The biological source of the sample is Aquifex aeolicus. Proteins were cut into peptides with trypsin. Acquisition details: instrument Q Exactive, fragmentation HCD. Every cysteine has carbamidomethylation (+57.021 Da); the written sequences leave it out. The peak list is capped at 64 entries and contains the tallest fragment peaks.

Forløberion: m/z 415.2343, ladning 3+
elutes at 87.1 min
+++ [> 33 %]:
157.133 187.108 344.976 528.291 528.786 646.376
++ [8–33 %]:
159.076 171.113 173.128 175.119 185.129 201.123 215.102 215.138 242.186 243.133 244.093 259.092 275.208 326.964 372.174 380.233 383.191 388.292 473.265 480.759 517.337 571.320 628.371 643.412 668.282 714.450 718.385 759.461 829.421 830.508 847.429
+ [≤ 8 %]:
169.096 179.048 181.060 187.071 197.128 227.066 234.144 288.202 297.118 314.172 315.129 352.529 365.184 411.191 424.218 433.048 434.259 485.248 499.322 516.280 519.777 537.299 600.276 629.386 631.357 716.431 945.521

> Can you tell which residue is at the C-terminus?
K (lysine).

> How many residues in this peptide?
11 amino acid residues.

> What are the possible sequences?
1) GLQDAIEEIKK	99%

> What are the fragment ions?
* 171.113 = b(2)
* 275.208 = y(2)
* 314.172 = internal AIE
* 315.129 = internal QDA
* 372.174 = internal IEE
* 380.233 = y(6)²⁺
* 388.292 = y(3)
* 473.265 = y(8)²⁺
* 499.322 = y(4)-H2O
* 517.337 = y(4)
* 528.291 = y(9)-H2O²⁺
* 528.786 = y(9)-NH3²⁺
* 537.299 = y(9)²⁺
* 628.371 = y(5)-H2O
* 646.376 = y(5)
* 759.461 = y(6)
* 945.521 = y(8)
Likely also present: DVAIEFHSLSK/3 at m/z 415.89, with b(2) 215.102, y(2) 234.144, y(4) 434.259, y(5) 571.320, y(6) 718.385, y(7) 847.429